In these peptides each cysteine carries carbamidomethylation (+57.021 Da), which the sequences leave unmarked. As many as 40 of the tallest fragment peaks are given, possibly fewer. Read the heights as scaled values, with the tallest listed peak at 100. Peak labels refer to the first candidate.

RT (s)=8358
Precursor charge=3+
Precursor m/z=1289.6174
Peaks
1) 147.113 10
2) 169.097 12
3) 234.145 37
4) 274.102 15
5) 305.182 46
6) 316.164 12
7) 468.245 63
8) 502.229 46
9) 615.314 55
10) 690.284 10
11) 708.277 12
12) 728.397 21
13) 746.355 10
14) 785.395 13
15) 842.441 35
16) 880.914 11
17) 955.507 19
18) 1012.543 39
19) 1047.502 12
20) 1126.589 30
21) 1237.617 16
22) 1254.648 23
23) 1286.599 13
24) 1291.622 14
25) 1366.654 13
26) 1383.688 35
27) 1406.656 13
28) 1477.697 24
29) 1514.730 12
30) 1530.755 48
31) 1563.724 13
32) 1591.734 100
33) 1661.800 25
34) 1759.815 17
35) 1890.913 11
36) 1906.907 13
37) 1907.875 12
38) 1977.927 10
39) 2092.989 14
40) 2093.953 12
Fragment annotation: b15+ at 1591.734 | y4+ at 468.245 | y5+ at 615.314 | y13+ at 1530.755 | internal PAFAD at 502.229 | y3+ at 305.182 | y9+ at 1012.543 | y2+ at 234.145 | y7+ at 842.441 | y12+ at 1383.688 | y10+ at 1126.589 | y14+ at 1661.800 | b14+ at 1477.697 | y11+ at 1254.648 | y6+ at 728.397 | b17+ at 1759.815 | y11-NH3+ at 1237.617 | b3+ at 274.102 | b12+ at 1291.622 | b18+ at 1906.907 | b13+ at 1406.656 | y24++ at 1366.654 | b7+ at 708.277 | internal PAF at 316.164 | internal PA at 169.097 | y1+ at 147.113 | b19+ at 1977.927
Candidate sequences:
1) SADFSEAVQTVRDANPAFADLMFEQNGLNLFYASK - 99%
Molecular formula: C172H256N44O56S
Monoisotopic mass: 3865.8258 Da
Bonds covered: 23 of 34
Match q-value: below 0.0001
Protein match: Major outer membrane protein (Bd0427, Q6MQN4)
Protein positions: 90-124
Protein's organism: Bdellovibrio bacteriovorus
Order taken from the database: S1-D3, F4-A7, V8-V11, P16-A17, D20-L21, G27-L28

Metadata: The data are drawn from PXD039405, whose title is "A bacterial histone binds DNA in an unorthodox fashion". Sample details: organism: Bdellovibrio bacteriovorus; material: cells; extract: whole cell extract; method: Q Exactive, HCD, 120 min gradient. Digestion protease: trypsin. MS/MS fragmentation: HCD.